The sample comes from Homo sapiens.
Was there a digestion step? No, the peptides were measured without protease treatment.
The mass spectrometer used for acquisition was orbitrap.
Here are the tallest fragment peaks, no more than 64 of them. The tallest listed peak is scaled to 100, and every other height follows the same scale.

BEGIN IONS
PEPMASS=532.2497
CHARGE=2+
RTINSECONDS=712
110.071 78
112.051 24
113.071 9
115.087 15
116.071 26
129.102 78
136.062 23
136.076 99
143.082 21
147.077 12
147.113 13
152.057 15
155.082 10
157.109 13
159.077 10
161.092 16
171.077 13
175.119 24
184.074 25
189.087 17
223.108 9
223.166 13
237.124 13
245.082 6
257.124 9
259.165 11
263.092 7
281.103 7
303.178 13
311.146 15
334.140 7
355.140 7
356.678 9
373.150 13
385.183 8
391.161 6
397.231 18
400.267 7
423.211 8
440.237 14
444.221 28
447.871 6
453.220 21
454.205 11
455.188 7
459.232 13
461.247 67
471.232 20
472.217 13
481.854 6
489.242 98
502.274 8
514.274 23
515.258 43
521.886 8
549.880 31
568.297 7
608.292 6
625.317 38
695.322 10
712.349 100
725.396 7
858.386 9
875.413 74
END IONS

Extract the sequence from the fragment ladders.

Precursor m/z = 532.2497, charge = 2+, neutral mass = 1062.485 Da.

With water plus a proton (19.018) as the starting point, the y ladder from the C-terminus reads:
y1 175.119: +156.101 = R
y2 303.178: +128.059 = Q
y3 440.237: +137.059 = H
y4 568.297: +128.060 = Q
y5 625.317: +57.020 = G
y6 712.349: +87.032 = S
y7 875.413: +163.064 = Y
The last y ion falls 188.08 short of MH+, which corresponds to a gap that may be G + M, or S + T (this step gives no order)

Result: [188.08]YSGQHQR, incomplete where a mass is shown.

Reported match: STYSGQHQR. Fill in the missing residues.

The gap of 188.08 is ST, calculated 188.080.
Its calculated mass is 1062.484 Da, and the precursor gives 1062.485.

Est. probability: 99%
Fragment ions: 712.349 is y6, 136.076 is immonium Y, 110.071 is immonium H, 875.413 is y7, 625.317 is y5, 175.119 is y1, 189.087 is b2, 161.092 is a2, 440.237 is y3, 157.109 is y1-H2O, 171.077 is b2-H2O, 303.178 is y2, 695.322 is y6-NH3, 356.678 is y6^2, 858.386 is y7-NH3, 423.211 is y3-NH3, 568.297 is y4, 334.140 is b3-H2O, 608.292 is y5-NH3